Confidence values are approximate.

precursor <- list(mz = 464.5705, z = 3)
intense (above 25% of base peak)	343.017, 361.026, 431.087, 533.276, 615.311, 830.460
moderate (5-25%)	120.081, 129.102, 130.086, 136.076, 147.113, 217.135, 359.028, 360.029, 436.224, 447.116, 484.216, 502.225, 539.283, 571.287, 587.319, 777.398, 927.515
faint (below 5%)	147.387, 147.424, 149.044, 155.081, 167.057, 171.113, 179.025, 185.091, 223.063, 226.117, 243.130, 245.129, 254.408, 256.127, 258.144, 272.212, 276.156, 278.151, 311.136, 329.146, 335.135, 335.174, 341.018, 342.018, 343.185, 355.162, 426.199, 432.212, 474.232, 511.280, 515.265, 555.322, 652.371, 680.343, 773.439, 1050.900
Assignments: 147.113 y1 +K | 278.151 y2 +M | 335.174 y3 +G | 436.224 y4 +T | 533.276 y5 +P | 680.343 y6 +F | 777.398 y7 +P | 502.225 b4 | 615.311 b5 +L | 129.102 y1-18 | 130.086 y1-17 | 515.265 y5-18 | 484.216 b4-18 | 474.232 a4 | 587.319 a5 | 256.127 PTG internal | 120.081 immonium F
Best candidate: DRETLPFPTGMK
Match probability: 0.99
Close rivals: none in contention
PTMs: none; Mass error: -1.3 ppm; Intensity explained: 35%; Bond coverage: 8 of 11; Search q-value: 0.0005; Protein match: Uncharacterized protein LOC113494674 (LOC113494674, A0A7E5VKN5); Position in protein: 244-255; Species: Trichoplusia ni; Residues the ladder does not order: D1-T4

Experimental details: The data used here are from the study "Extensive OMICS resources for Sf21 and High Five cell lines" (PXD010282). The study covers Spodoptera frugiperda and Trichoplusia ni. Conditions of this sample: strain: High Five; material: cells; extract: tryptic peptides, high pH reversed-phase prefractionated; method: MaxQuant Andromeda peak list, HCD FTMS. enzyme=trypsin. Charge deconvolution was applied to those fragments whose charge was readable.